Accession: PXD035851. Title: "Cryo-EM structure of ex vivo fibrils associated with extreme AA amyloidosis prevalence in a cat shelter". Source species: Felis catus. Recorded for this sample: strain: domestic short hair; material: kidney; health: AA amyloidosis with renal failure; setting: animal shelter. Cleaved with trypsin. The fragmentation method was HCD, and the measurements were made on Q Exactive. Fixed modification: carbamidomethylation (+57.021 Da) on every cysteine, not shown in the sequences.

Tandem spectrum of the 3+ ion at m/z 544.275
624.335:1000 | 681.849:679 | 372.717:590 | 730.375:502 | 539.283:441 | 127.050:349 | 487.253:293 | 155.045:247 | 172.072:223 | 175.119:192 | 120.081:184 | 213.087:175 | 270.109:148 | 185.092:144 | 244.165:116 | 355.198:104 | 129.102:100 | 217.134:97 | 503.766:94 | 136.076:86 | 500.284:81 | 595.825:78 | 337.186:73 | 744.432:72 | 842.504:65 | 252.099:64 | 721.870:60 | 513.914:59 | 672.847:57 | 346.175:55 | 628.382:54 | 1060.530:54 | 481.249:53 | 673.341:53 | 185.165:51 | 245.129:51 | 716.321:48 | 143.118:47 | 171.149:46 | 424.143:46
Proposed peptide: GNPDGIAFDWINRR
ID confidence: very strong, 99%
Elemental formula: C72H107N23O21
Calculated monoisotopic mass: 1629.8012 Da
Bond coverage: 8 of 13
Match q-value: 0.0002
Protein match: EGF-like domain-containing protein (LRP2, A0ABI8A380)
Location: 2467-2480
Species: Felis catus
Neutral mass: 1629.803 Da
Peaks accounted for: 175.119 = y1, 744.432 = y5, 372.717 = y5++, 503.766 = y7++, 539.283 = y8++, 595.825 = y9++, 624.335 = y10++, 681.849 = y11++, 730.375 = y12++, 487.253 = y12+++, 172.072 = b2, 1060.530 = y8-NH3, 672.847 = y11-H2O++, 673.341 = y11-NH3++, 155.045 = b2-NH3, 252.099 = b3-NH3, 424.143 = b5-NH3, 185.092 = internal PD-CO, 213.087 = internal PD, 270.109 = internal PDG, 120.081 = imm F